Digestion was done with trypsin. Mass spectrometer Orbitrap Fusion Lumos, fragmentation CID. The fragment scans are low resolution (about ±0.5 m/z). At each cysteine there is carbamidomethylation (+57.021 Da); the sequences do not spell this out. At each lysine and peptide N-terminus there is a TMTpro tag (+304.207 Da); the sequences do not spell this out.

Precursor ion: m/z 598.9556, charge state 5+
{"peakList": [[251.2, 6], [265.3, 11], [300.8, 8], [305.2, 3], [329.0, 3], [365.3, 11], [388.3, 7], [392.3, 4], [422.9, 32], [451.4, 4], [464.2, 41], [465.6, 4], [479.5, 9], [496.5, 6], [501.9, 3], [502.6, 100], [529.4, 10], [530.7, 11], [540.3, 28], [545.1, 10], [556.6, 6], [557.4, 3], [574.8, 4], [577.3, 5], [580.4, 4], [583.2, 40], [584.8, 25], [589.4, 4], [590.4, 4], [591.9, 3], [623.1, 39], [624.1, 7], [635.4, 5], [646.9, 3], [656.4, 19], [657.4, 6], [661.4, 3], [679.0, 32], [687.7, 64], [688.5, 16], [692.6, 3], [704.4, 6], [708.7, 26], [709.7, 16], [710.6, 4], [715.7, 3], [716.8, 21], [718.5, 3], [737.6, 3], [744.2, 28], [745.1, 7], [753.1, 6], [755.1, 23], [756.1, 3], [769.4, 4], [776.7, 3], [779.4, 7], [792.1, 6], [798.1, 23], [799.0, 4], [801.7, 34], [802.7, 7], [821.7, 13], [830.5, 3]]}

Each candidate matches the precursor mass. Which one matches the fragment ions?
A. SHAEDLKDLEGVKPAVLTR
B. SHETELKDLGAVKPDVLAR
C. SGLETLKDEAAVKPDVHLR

Option: A; peptide: SHAEDLKDLEGVKPAVLTR. Matched b and y ion counts: 27 for A, 6 for B and 4 for C.

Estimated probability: 99%
Labelled peaks:
265.3	b2++
365.3	b4++
392.3	b1
422.9	b5++
479.5	b6++
529.4	b2
540.3	b9+++
545.1	y7++
583.2	b10+++
623.1	y9++
656.4	y6
657.4	y6 iso1
679.0	y13+++
687.7	y10++
716.8	y14+++
744.2	y11++
755.1	y15+++
798.1	y16+++
801.7	y12++
821.7	y17+++